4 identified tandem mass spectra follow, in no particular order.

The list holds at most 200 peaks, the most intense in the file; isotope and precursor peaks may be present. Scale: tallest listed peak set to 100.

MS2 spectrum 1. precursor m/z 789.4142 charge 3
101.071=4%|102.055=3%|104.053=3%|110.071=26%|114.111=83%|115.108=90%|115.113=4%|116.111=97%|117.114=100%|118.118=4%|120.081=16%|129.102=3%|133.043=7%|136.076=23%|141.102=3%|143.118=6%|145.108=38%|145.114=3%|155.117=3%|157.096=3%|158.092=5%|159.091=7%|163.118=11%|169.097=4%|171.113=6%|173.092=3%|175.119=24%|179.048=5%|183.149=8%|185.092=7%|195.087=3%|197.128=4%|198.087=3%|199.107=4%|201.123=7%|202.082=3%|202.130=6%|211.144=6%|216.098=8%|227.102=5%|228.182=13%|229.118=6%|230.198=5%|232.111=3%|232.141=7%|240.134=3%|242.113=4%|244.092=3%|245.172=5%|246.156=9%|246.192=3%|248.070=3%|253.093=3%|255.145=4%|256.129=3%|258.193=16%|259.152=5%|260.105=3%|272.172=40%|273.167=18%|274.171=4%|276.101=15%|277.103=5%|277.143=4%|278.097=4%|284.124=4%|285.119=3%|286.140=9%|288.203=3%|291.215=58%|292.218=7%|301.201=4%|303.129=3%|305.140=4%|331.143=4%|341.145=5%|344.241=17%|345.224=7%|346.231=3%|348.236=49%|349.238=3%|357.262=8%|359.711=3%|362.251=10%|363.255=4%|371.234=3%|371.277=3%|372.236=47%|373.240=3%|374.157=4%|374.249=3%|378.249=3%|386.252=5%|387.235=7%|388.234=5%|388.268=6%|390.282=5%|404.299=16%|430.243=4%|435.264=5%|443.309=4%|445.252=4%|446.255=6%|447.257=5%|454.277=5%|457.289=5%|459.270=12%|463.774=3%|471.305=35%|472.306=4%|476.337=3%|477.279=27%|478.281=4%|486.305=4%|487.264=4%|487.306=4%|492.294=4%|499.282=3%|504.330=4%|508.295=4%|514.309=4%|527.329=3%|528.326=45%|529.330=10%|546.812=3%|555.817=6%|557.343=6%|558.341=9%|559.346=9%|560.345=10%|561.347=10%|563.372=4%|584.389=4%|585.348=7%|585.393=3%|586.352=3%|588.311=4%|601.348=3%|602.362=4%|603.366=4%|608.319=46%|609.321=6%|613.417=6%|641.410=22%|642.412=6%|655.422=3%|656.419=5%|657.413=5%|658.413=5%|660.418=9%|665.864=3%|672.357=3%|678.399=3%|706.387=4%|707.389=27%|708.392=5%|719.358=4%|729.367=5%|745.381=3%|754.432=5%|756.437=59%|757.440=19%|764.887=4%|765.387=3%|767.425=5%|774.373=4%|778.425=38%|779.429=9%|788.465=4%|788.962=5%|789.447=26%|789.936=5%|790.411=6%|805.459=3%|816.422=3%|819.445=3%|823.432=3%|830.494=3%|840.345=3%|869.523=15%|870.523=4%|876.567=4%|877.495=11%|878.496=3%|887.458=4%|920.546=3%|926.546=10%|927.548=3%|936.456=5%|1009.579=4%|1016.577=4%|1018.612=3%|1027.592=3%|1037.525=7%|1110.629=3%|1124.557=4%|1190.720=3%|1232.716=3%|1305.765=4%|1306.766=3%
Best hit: [iTRAQ4plex]-GAVVGIDLGTTNSC[Carbamidomethyl]VAVMEGK[iTRAQ4plex]
Confidence: high, 99%
Modifications: an iTRAQ 4-plex tag on the N-terminus, carbamidomethylation on C14 and an iTRAQ 4-plex tag on K21 | Precursor mass error: -0.7 ppm | Share of listed intensity explained: 61% | Backbone bonds with an ion: 19 of 20
Ions assigned: Imm-E (102.055) | Imm-M (104.053) | tag reporter (114.111) | tag reporter (115.108) | tag reporter (115.113) | tag reporter (116.111) | tag reporter (117.114) | tag reporter 13C (118.118) | int VG-CO (129.102) | Imm-C(cam) (133.043) | int AV-CO (143.118) | whole tag (145.108) | int VG (157.096) | int AV (171.113) | int TN-H2O (198.087) | int ID-CO (201.123) | int NS (202.082) | b(1) (202.130) | int TN (216.098) | int ID (229.118) | int C[Carbamidomethyl]V-CO (232.111) | a(2) (245.172) | int SC[Carbamidomethyl] (248.070) | int C[Carbamidomethyl]V (260.105) | b(2) (273.167) | b(2) 13C (274.171) | int TNS-H2O (285.119) | int GID (286.140) | y(1) (291.215) | y(1) 13C (292.218) | int TNS (303.129) | int C[Carbamidomethyl]VA (331.143) | a(3) (344.241) | y(2) (348.236) | y(2) 13C (349.238) | b(3) (372.236) | b(3) 13C (373.240) | y(7)-H2O^2 (430.243) | a(4) (443.309) | y(3)-H2O (459.270) | b(4) (471.305) | b(4) 13C (472.306) | y(3) (477.279) | y(3) 13C (478.281) | b(5) (528.326) | b(5) 13C (529.330) | y(4) (608.319) | y(4) 13C (609.321) | a(6) (613.417) | b(6) (641.410) | b(6) 13C (642.412) | y(5) (707.389) | y(5) 13C (708.392) | b(7) (756.437) | b(7) 13C (757.440) | y(6) (778.425) | y(6) 13C (779.429) | b(8) (869.523) | b(8) 13C (870.523) | y(7) (877.495) | y(7) 13C (878.496) | b(9) (926.546) | b(9) 13C (927.548) | b(10)-H2O (1009.579) | b(10) (1027.592) | y(8) (1037.525) | b(11)-H2O (1110.629) | y(9) (1124.557)

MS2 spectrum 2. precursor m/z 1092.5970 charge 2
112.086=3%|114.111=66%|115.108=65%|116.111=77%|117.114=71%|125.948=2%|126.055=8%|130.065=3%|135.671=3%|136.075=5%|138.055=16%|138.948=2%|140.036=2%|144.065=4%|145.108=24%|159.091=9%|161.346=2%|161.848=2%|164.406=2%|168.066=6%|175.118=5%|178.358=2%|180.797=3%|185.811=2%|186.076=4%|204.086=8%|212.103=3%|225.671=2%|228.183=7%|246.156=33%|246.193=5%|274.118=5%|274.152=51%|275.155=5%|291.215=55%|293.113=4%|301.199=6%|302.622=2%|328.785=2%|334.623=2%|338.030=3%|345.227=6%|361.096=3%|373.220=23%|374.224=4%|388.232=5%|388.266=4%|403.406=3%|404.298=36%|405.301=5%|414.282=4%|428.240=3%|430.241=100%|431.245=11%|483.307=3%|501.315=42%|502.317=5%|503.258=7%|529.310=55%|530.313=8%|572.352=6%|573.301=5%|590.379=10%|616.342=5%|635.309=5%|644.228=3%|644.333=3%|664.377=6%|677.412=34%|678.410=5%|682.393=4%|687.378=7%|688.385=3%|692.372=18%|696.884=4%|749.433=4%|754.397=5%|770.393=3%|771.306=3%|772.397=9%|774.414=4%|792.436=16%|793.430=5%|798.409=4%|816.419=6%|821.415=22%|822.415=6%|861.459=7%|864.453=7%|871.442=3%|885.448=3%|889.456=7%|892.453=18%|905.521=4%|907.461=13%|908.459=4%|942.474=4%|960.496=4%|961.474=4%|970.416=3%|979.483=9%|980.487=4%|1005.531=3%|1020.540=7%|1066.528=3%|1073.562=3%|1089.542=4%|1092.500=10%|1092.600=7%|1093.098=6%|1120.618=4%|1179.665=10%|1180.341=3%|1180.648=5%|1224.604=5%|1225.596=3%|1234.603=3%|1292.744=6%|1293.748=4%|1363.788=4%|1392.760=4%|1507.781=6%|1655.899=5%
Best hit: [iTRAQ4plex]-EVGVYEALK[iTRAQ4plex]DDSWLK[iTRAQ4plex]
Confidence: high, 99%
Modifications: an iTRAQ 4-plex tag on the N-terminus, an iTRAQ 4-plex tag on K9 and an iTRAQ 4-plex tag on K15 | Precursor mass error: -2.1 ppm | Share of listed intensity explained: 78% | Backbone bonds with an ion: 14 of 14
Ions assigned: tag reporter (114.111) | tag reporter (115.108) | tag reporter (116.111) | tag reporter (117.114) | Imm-Y (136.075) | whole tag (145.108) | Imm-W (159.091) | a(1) (246.156) | int SW (274.118) | b(1) (274.152) | b(1) 13C (275.155) | y(1) (291.215) | int YE (293.113) | a(2) (345.227) | b(2) (373.220) | b(2) 13C (374.224) | int K[iTRAQ4plex]D (388.232) | y(2) (404.298) | y(2) 13C (405.301) | b(3) (430.241) | b(3) 13C (431.245) | a(4) (501.315) | a(4) 13C (502.317) | int K[iTRAQ4plex]DD (503.258) | b(4) (529.310) | b(4) 13C (530.313) | int ALK[iTRAQ4plex]D (572.352) | y(3) (590.379) | int LK[iTRAQ4plex]DD (616.342) | a(5) (664.377) | y(4) (677.412) | y(4) 13C (678.410) | y(9)^2 (682.393) | b(5) (692.372) | b(10)^2 (696.884) | b(11)^2 (754.397) | y(5) (792.436) | b(6) (821.415) | b(6) 13C (822.415) | a(7) (864.453) | y(6)-H2O (889.456) | b(7) (892.453) | y(6) (907.461) | y(6) 13C (908.459) | b(8) (1005.531) | precursor^2 (1092.600) | precursor^2 13C (1093.098) | y(7) (1179.665) | y(8) (1292.744) | y(8) 13C (1293.748) | y(9) (1363.788) | b(10) (1392.760) | b(11) (1507.781) | y(11) (1655.899)

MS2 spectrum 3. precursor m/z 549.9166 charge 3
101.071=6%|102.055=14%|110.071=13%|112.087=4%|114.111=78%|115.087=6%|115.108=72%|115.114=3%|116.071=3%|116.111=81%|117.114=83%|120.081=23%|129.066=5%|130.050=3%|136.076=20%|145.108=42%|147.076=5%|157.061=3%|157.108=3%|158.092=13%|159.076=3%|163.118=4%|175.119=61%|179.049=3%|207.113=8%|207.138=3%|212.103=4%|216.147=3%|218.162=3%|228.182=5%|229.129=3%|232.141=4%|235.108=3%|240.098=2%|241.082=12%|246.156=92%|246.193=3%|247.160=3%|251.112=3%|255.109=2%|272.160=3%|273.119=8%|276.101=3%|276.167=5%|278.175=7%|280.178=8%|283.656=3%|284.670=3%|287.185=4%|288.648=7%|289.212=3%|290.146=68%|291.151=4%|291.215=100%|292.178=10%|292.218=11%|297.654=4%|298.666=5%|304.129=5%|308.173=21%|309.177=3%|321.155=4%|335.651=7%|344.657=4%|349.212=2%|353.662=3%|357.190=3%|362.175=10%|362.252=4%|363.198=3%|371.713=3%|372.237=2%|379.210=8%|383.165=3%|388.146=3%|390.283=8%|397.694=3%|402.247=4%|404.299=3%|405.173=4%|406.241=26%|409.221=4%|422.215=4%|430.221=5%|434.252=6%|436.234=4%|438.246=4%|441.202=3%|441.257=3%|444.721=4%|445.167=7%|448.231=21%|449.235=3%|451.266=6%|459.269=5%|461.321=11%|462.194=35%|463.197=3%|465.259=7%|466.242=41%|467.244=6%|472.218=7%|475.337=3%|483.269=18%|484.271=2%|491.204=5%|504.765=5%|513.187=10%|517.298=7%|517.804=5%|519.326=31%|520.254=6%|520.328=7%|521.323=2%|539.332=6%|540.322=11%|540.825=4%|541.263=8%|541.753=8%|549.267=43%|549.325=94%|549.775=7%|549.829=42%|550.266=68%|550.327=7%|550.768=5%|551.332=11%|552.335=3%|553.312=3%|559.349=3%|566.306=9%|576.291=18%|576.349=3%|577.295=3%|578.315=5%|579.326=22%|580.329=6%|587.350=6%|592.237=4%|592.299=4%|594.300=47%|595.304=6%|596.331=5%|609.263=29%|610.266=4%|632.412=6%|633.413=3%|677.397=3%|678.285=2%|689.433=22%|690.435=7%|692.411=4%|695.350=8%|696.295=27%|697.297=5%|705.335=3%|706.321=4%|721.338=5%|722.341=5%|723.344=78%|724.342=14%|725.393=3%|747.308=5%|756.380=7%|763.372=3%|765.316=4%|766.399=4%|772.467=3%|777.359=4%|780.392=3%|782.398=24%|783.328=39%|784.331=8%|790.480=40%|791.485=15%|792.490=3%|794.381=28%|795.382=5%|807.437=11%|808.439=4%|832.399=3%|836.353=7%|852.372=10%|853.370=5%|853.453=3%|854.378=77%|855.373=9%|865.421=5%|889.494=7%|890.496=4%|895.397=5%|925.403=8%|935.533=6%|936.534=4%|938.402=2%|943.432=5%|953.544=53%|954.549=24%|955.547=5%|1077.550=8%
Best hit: [iTRAQ4plex]-FSSQEAASSFGDDR
Confidence: high, 99%
Modifications: an iTRAQ 4-plex tag on the N-terminus | Precursor mass error: -0.9 ppm | Share of listed intensity explained: 43% | Backbone bonds with an ion: 13 of 13
Ions assigned: Imm-Q (101.071) | Imm-E (102.055) | Imm-R-NH3 (112.087) | tag reporter (114.111) | tag reporter (115.108) | tag reporter (115.114) | tag reporter (116.111) | tag reporter (117.114) | Imm-F (120.081) | whole tag (145.108) | y(1)-H2O (157.108) | y(1)-NH3 (158.092) | int AS (159.076) | y(1) (175.119) | int SF-CO (207.113) | int SF (235.108) | y(2)-NH3 (273.119) | y(2) (290.146) | y(2) 13C (291.151) | b(1) (292.178) | b(2) (379.210) | y(7)-H2O^2 (383.165) | y(3)-NH3 (388.146) | y(3) (405.173) | a(3) (438.246) | y(4)-NH3 (445.167) | b(3)-H2O (448.231) | b(3)-H2O 13C (449.235) | y(4) (462.194) | y(4) 13C (463.197) | b(3) (466.242) | b(3) 13C (467.244) | a(4) (566.306) | b(4)-H2O (576.291) | b(4)-H2O 13C (577.295) | y(5)-NH3 (592.237) | b(4) (594.300) | b(4) 13C (595.304) | y(5) (609.263) | y(5) 13C (610.266) | y(6)-H2O (678.285) | a(5) (695.350) | y(6) (696.295) | y(6) 13C (697.297) | b(5)-H2O (705.335) | b(5)-NH3 (706.321) | b(5) (723.344) | b(5) 13C (724.342) | y(7)-H2O (765.316) | b(6)-NH3 (777.359) | y(7) (783.328) | y(7) 13C (784.331) | b(6) (794.381) | b(6) 13C (795.382) | y(8)-H2O (836.353) | b(7) (865.421) | y(9) (925.403)

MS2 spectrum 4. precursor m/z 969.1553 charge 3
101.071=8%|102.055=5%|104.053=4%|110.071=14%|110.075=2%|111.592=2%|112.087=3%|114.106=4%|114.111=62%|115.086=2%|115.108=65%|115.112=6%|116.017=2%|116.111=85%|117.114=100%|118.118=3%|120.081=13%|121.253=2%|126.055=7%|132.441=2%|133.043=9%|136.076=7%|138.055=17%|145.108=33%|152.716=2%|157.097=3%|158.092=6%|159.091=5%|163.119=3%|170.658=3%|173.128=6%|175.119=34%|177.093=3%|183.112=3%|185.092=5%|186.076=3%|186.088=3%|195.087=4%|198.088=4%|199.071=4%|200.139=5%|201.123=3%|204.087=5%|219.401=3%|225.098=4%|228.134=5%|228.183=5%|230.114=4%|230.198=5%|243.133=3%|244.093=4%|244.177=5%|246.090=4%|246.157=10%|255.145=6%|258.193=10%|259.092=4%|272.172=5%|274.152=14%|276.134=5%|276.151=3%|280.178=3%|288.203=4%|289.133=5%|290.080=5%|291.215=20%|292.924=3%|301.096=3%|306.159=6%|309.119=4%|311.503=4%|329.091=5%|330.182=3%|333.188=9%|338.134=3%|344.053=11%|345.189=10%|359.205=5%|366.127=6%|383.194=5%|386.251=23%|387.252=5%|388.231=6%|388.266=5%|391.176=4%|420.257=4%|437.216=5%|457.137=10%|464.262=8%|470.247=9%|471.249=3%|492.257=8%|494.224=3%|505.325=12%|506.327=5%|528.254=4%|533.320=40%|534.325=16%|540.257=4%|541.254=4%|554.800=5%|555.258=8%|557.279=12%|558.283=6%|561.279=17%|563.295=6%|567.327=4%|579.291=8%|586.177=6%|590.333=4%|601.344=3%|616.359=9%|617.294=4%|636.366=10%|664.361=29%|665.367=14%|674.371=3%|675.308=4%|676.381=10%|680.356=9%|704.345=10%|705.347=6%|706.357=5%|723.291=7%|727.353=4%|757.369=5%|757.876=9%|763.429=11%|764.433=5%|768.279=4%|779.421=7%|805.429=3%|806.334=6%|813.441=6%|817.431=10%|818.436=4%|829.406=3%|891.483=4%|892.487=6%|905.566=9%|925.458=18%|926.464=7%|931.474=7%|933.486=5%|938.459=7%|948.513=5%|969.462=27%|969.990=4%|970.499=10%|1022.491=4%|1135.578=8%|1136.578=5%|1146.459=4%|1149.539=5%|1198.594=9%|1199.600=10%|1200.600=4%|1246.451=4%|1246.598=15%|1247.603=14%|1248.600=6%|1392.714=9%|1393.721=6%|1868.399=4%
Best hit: [iTRAQ4plex]-EAFSLFDK[iTRAQ4plex]DGDGSITTQELGTVMR
Confidence: fairly high, 90%
Modifications: an iTRAQ 4-plex tag on the N-terminus and an iTRAQ 4-plex tag on K8 | Precursor mass error: +0.8 ppm | Share of listed intensity explained: 41% | Backbone bonds with an ion: 13 of 23
Ions assigned: Imm-Q (101.071) | Imm-E (102.055) | Imm-M (104.053) | Imm-R-NH3 (112.087) | tag reporter (114.106) | tag reporter (114.111) | tag reporter (115.108) | tag reporter (115.112) | tag reporter (116.111) | tag reporter (117.114) | tag reporter 13C (118.118) | Imm-F (120.081) | whole tag (145.108) | y(1)-NH3 (158.092) | y(1) (175.119) | a(1) (246.157) | b(1) (274.152) | y(2)-NH3 (289.133) | y(2) (306.159) | y(6)-NH3^2 (330.182) | b(2) (345.189) | a(3) (464.262) | b(3) (492.257) | b(4)-H2O (561.279) | y(5) (563.295) | b(4) (579.291) | y(6) (676.381) | b(11)^2 (757.369) | b(11)^2 13C (757.876) | y(7) (805.429) | b(13)^2 (829.406) | y(8) (933.486) | y(10) (1135.578) | y(10) 13C (1136.578) | y(21)-H2O^2 (1198.594) | y(13) (1392.714) | y(13) 13C (1393.721)

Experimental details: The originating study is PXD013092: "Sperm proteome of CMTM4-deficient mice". The sample material stems from Mus musculus. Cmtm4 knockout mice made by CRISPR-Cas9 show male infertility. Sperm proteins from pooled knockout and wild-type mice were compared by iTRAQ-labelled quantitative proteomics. Conditions of this sample: material: sperm; itraq mix: Cmtm4 knockout and wild type. Protein cleavage by trypsin. Which instrument? Q Exactive.